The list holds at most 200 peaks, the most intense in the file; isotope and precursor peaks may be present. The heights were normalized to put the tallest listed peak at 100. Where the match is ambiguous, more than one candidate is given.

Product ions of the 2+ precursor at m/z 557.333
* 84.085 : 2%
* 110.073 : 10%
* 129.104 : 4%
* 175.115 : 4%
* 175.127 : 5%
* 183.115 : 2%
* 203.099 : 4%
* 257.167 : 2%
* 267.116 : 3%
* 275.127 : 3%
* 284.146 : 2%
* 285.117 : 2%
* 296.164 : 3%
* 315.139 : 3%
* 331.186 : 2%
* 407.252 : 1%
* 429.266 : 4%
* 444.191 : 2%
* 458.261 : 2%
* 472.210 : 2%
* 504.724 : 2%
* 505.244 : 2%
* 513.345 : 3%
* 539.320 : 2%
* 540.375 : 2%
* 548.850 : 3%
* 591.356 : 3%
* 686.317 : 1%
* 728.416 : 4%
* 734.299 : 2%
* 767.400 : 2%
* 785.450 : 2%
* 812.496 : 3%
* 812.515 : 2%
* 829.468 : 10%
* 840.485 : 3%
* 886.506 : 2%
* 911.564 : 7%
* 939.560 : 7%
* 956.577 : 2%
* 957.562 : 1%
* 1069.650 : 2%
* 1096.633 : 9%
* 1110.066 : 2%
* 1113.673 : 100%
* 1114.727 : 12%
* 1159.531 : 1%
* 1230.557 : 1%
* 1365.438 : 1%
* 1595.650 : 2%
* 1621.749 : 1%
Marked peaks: 591.356 y5, 728.416 y6, 829.468 y7, 840.485 b7, 939.560 b8, 110.073 imm H
Top candidate: KRTHGFLVR
Match confidence: 0.90
Mods: none | Share of listed intensity explained: 14% | Bonds covered: 5 of 8 | Observed mass: 1112.651 Da

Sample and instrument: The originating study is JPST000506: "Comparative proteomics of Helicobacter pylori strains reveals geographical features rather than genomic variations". Sample details: organism: Helicobacter pylori. Digest: trypsin.